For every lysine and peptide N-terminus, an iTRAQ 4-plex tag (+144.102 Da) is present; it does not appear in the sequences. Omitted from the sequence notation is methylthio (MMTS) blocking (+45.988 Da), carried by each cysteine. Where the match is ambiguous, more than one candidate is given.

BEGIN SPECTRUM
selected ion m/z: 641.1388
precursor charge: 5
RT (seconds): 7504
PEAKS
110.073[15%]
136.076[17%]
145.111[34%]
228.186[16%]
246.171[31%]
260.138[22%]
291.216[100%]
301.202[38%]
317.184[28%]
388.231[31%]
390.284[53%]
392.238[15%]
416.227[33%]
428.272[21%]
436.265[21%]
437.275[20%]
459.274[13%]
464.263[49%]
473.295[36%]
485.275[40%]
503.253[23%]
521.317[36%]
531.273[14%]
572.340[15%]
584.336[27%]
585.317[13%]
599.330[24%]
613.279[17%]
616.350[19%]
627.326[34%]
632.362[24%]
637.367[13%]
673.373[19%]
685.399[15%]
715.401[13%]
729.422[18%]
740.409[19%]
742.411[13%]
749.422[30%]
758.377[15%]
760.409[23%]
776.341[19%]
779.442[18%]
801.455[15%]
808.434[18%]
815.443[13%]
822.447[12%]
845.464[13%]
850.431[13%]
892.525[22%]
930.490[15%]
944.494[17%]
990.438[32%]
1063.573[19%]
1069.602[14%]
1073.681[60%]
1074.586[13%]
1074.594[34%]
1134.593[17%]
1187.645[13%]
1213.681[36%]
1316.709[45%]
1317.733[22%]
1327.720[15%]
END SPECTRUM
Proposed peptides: {"DGVSVAKEIELADKFENM[+15.9949]GAQMVK": "90%"}
Molecular formula: C128[13C]12H233N33[15N]4O43S2; Theoretical neutral mass: 3200.6908 Da; Share of listed intensity explained: 31%; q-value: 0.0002; From protein: Chaperonin GroEL (groEL, B5EN19); Protein positions: 52-75; Species: Acidithiobacillus ferrooxidans; Precursor neutral mass: 3200.658 Da; Order not shown by the fragments: G2-V3, V5-A6, K7-E8, I9-E10, A12-D13, K14-Q21
Fragment assignments:
260.138,b1
291.216,y1
388.231,a3
390.284,y2
416.227,b3
503.253,b4
521.317,y3
632.362,y4-NH3
673.373,b6
715.401,b11²⁺
742.411,b12-NH3²⁺
760.409,y6-NH3
808.434,b13²⁺
1074.594,b8
1316.709,b10

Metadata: Sample organism: Acidithiobacillus ferrooxidans ATCC 53993. Conditions of this sample: strain: ATCC 53993; material: cells; itraq mix: control (114), adapted to 100 mM CdSO4 (115), 60 min shock in 75 mM CdSO4 (116). Cleavage enzyme: trypsin. Acquisition instrument: TripleTOF 5600.